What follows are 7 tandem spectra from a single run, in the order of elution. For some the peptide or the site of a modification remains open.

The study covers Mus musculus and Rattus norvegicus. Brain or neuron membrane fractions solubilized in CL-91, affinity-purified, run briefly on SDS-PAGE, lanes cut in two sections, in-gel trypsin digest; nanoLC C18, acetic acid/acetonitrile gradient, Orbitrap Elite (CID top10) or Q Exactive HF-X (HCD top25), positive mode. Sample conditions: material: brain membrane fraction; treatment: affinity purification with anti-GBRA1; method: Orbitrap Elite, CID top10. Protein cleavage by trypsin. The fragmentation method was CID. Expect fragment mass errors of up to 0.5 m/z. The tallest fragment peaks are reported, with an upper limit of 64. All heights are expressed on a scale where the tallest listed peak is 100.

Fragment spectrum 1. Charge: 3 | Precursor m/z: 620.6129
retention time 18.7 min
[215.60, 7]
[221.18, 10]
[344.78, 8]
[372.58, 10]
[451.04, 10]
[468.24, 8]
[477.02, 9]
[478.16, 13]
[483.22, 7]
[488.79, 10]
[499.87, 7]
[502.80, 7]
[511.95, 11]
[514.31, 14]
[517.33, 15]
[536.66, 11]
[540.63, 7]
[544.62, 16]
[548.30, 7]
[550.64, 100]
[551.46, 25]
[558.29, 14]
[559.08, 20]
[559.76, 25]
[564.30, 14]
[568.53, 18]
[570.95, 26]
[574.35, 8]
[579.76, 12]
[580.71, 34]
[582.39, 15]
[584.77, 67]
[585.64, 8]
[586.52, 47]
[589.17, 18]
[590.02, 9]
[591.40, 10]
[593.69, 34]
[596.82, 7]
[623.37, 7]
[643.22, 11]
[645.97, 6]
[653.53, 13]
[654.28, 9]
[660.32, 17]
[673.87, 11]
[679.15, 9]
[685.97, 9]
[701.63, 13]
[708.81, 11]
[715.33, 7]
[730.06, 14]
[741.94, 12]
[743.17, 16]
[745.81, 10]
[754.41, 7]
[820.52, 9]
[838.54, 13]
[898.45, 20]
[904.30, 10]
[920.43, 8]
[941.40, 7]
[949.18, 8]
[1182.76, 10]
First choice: no confident match

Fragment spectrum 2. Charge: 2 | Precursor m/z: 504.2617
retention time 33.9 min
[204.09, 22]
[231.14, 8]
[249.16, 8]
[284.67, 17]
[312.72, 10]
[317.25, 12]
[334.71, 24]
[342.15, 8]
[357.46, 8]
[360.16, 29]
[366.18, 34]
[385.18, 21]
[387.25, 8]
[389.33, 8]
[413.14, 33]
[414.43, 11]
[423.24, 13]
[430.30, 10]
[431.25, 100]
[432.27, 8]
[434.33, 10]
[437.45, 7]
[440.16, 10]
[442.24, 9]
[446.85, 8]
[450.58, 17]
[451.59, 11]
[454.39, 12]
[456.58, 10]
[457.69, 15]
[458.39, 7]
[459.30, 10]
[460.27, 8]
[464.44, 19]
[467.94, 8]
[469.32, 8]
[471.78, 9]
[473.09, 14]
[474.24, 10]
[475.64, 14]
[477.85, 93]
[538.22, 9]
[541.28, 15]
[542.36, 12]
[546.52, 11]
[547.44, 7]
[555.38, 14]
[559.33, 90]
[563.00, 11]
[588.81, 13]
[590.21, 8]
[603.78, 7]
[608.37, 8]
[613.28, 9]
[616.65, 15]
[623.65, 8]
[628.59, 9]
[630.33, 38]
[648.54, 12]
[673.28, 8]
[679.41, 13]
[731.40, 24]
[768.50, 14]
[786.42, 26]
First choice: EFTAQNLGK, 99%
PTMs: none
Bond coverage: 6 of 8
Stretches of unproven order: E1-F2, G8-K9
Assigned peaks: 431.25 = y4+; 559.33 = y5+; 630.33 = y6+; 366.18 = y7++; 360.16 = b3-H2O+; 731.40 = y7+; 204.09 = y2+; 317.25 = y3+; 613.28 = y6-NH3+; 432.27 = y4+ M+1; 249.16 = a2+; 673.28 = b6-H2O+

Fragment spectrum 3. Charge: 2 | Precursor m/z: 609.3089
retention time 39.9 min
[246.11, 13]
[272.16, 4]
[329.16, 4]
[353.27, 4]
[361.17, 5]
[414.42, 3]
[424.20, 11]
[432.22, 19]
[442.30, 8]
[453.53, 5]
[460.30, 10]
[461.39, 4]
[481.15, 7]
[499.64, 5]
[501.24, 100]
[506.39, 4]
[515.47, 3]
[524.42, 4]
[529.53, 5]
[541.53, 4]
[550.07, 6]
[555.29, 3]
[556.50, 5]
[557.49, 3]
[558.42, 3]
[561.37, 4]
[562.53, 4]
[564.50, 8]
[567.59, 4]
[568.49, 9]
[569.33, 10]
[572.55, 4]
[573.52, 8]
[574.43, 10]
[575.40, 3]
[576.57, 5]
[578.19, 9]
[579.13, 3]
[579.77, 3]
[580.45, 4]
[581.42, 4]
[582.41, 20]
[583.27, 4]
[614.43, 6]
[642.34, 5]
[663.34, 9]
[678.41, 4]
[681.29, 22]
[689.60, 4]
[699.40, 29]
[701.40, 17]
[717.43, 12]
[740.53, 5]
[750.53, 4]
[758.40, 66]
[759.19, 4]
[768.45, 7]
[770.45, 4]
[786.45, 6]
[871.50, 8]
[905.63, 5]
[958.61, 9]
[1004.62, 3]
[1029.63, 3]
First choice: not identified

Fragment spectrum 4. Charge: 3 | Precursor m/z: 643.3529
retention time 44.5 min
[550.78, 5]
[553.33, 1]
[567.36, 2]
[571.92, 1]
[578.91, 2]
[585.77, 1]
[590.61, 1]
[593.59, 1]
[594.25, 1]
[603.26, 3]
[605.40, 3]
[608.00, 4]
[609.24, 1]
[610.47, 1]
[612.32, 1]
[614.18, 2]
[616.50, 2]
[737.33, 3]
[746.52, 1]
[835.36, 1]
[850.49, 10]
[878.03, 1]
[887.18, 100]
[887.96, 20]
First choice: none found

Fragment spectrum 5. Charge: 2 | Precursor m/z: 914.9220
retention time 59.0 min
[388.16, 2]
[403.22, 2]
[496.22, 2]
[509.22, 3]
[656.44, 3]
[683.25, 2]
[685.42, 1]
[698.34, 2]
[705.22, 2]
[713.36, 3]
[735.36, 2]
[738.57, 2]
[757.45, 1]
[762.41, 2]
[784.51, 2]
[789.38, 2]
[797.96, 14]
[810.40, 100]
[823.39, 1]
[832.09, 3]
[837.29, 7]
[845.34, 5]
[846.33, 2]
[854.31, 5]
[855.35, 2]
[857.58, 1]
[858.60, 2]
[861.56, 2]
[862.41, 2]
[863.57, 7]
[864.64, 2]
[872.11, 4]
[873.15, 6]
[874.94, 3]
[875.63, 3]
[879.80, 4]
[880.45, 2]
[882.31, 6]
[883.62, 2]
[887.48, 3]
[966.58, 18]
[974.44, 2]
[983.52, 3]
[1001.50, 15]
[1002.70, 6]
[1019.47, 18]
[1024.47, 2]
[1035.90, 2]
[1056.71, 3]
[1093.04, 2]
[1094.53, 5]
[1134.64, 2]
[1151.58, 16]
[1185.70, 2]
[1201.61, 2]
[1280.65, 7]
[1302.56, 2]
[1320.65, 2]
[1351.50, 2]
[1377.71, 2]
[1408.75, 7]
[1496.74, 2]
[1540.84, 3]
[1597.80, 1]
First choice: no peptide assigned

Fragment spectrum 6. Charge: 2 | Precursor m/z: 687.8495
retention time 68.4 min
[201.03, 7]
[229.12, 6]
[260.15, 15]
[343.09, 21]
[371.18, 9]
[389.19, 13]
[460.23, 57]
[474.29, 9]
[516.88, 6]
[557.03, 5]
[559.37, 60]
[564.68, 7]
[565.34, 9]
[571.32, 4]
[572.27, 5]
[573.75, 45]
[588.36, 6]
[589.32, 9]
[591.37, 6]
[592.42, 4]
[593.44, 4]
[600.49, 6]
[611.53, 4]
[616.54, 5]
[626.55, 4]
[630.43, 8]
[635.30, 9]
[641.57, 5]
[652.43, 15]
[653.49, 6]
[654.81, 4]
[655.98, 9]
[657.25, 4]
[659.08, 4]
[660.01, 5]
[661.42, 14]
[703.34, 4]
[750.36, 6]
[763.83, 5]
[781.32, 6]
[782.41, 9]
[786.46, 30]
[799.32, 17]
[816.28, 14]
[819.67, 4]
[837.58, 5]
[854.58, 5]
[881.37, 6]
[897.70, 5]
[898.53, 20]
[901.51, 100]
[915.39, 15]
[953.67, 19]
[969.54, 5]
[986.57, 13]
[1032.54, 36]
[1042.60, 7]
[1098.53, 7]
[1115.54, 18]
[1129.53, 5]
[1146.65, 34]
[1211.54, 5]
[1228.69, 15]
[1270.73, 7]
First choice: VEMNENVLGELK, 80%; else none of these, 20%
Assigned peaks: 901.51 = y8+; 559.37 = y5+; 573.75 = y10++; 1146.65 = y10+; 1115.54 = b10+; 799.32 = b7-NH3+; 1228.69 = b11+; 260.15 = y2+; 816.28 = b7+; 389.19 = y3+; 986.57 = b9+; 371.18 = y3-H2O+; 474.29 = b4+; 201.03 = a2+; 1098.53 = b10-NH3+; 229.12 = b2+; 1129.53 = y10-NH3+; 641.57 = y6-NH3+; 969.54 = b9-NH3+; 1211.54 = b11-NH3+

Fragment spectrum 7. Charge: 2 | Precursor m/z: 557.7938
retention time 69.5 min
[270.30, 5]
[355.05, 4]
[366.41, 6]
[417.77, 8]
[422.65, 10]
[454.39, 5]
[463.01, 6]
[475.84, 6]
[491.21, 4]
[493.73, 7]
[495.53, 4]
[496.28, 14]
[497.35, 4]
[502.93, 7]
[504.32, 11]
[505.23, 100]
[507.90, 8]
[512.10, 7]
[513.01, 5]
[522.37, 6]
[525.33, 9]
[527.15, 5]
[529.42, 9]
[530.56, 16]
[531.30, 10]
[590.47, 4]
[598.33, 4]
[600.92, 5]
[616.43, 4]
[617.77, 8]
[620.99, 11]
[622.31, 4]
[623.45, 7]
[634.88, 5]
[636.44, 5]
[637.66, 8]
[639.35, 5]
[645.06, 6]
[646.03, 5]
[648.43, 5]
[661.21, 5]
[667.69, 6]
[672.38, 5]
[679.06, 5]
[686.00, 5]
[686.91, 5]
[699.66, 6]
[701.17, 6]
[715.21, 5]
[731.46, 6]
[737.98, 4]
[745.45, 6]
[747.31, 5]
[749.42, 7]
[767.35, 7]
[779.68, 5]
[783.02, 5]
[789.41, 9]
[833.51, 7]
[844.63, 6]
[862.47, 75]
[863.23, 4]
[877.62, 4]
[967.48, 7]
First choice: no confident match